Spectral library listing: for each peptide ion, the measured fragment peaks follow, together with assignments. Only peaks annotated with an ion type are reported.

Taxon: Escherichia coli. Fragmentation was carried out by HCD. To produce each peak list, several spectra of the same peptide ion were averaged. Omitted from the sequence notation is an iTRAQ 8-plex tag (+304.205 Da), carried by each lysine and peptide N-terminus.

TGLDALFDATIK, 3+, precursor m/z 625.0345
(305.211, 0.266) [cleaved tag];
(376.189, 0.082) [internal-LFD];
(406.260, 0.105) [b(1)+];
(451.318, 1.000) [y(1)+];
(463.280, 0.115) [b(2)+];
(564.402, 0.265) [y(2)+];
(665.454, 0.120) [y(3)+];
(691.394, 0.580) [b(4)+];
(762.432, 0.707) [b(5)+];
(847.508, 0.078) [a(6)+];
(851.521, 0.116) [y(5)+];
(875.517, 0.411) [b(6)+];
(1137.603, 0.079) [b(8)+]
How sure: 0.99

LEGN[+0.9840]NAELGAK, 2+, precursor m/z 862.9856
(305.211, 0.497) [cleaved tag];
(390.302, 0.163) [a(1)+];
(418.296, 0.883) [b(1)+];
(451.318, 1.000) [y(1)+];
(522.357, 0.137) [y(2)+];
(547.339, 0.533) [b(2)+];
(579.377, 0.339) [y(3)+];
(604.362, 0.167) [b(3)+];
(692.463, 0.229) [y(4)+];
(719.388, 0.699) [b(4)+];
(821.506, 0.086) [y(5)+];
(833.436, 0.204) [b(5)+];
(892.536, 0.089) [y(6)+];
(1006.586, 0.349) [y(7)+];
(1033.517, 0.296) [b(7)+];
(1146.604, 0.120) [b(8)+];
(1178.640, 0.147) [y(9)+];
(1274.662, 0.139) [b(10)+];
(1307.681, 0.132) [y(10)+]
How sure: 0.99

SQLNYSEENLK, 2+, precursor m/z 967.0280
(136.077, 0.085) [imm. Y];
(305.211, 0.362) [cleaved tag];
(392.244, 0.601) [b(1)+];
(451.319, 1.000) [y(1)+];
(492.306, 0.162) [a(2)+];
(502.294, 0.232) [b(2)-H2O+];
(520.304, 0.684) [b(2)+];
(564.400, 0.183) [y(2)+];
(605.392, 0.202) [a(3)+];
(633.392, 0.447) [b(3)+];
(678.443, 0.176) [y(3)+];
(747.437, 0.528) [b(4)+];
(748.430, 0.175) [b(4)+ isotope];
(807.486, 0.073) [y(4)+];
(910.499, 0.310) [b(5)+];
(958.519, 0.168) [precursor-NH3++];
(1126.568, 0.098) [b(7)+];
(1300.671, 0.102) [y(8)+];
(1369.646, 0.170) [b(9)+];
(1482.738, 0.087) [b(10)+]
How sure: 0.99